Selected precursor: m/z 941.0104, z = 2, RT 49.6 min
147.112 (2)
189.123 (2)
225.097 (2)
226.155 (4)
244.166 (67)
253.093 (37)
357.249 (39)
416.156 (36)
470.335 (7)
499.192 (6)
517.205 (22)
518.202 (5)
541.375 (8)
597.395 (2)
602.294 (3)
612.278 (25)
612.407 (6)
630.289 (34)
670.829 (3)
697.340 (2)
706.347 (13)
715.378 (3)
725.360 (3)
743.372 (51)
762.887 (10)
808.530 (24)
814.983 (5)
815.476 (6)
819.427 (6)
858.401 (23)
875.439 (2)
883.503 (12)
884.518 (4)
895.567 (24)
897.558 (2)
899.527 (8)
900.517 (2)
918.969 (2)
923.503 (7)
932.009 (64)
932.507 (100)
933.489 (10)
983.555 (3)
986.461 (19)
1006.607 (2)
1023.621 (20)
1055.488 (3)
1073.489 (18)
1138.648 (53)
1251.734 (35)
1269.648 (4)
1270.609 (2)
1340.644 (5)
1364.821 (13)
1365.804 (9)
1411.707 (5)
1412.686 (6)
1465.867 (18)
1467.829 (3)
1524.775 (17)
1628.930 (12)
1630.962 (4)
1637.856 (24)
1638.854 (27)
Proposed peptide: DHYTLIDQSPVAAILPK
Confidence in the match: 99%
Not ruled out: -
Formula: C86H137N21O26; Theoretical neutral mass: 1880.0044 Da; Explained intensity: 91%; Cleavages seen: 15 of 16; Neutral mass: 1880.006 Da; Order taken from the database: P10-V11
Explained peaks: {"147.112": "y1", "225.097": "a2", "226.155": "y2-H2O", "244.166": "y2", "253.093": "b2", "357.249": "y3", "416.156": "b3", "470.335": "y4", "499.192": "b4-H2O", "517.205": "b4", "541.375": "y5", "602.294": "a5", "612.278": "b5-H2O", "612.407": "y6", "630.289": "b5", "670.829": "b12++", "697.340": "b13-H2O++", "706.347": "b13++", "715.378": "a6", "725.360": "b6-H2O", "743.372": "b6", "762.887": "b14++", "808.530": "y8", "819.427": "b15++", "858.401": "b7", "883.503": "y16++", "895.567": "y9", "932.009": "parent-H2O++", "932.507": "parent-NH3++", "986.461": "b8", "1006.607": "y10-NH3", "1023.621": "y10", "1055.488": "b9-H2O", "1073.489": "b9", "1138.648": "y11", "1251.734": "y12", "1340.644": "b12", "1364.821": "y13", "1465.867": "y14", "1524.775": "b14", "1628.930": "y15", "1637.856": "b15", "1638.854": "b15 13C"}

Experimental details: Sample details: run type: standard. Fragmentation = HCD. No biological sample was used; the peptides were synthesised.